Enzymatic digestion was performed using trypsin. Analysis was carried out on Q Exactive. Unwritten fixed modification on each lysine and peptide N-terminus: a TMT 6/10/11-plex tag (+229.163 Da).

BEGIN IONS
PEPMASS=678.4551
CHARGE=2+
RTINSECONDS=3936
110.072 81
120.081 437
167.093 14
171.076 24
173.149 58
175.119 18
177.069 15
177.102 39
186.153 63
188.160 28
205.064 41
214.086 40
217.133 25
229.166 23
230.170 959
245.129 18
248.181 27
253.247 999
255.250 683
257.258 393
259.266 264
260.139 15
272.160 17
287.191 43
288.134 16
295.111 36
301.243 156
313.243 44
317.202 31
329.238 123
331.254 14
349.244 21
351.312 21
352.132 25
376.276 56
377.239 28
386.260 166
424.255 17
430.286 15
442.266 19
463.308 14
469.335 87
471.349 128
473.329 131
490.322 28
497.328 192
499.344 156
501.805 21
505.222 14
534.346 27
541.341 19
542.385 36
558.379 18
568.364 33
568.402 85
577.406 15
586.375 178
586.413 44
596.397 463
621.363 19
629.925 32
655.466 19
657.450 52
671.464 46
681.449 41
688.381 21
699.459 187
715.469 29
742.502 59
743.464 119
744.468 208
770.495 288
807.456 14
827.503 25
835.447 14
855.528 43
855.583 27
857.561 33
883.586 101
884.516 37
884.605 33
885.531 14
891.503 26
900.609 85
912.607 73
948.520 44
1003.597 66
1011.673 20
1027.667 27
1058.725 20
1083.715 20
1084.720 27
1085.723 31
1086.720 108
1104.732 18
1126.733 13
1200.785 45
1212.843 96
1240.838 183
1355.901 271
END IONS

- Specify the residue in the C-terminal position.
  Proline (P)

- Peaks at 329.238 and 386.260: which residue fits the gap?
  gap=57.022; residue=glycine (G); residue mass=57.021

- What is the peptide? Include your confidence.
  VGLSLALKP
Est. probability: 99%
Alternative assignments: none close

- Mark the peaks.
  473.329  y2
586.413  y3
657.450  y4
857.561  y6
1027.667  y8
329.238  b1
386.260  b2
499.344  b3
586.375  b4
699.459  b5
770.495  b6
883.586  b7
1240.838  b8
568.402  y3-H2O
568.364  b4-H2O
681.449  b5-H2O
301.243  a1
471.349  a3
558.379  a4
671.464  a5
742.502  a6
855.583  a7
1212.843  a8
1355.901  parent
272.160  int(SLA)
542.385  int(ALK)
655.466  int(LALK)
230.170  whole tag

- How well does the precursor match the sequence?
  m/z calculated: 678.4550. Resulting error: +0.2 ppm.

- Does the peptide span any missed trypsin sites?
  Zero missed sites.

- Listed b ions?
  b1, b2, b3, b4, b5, b6, b7 and b8.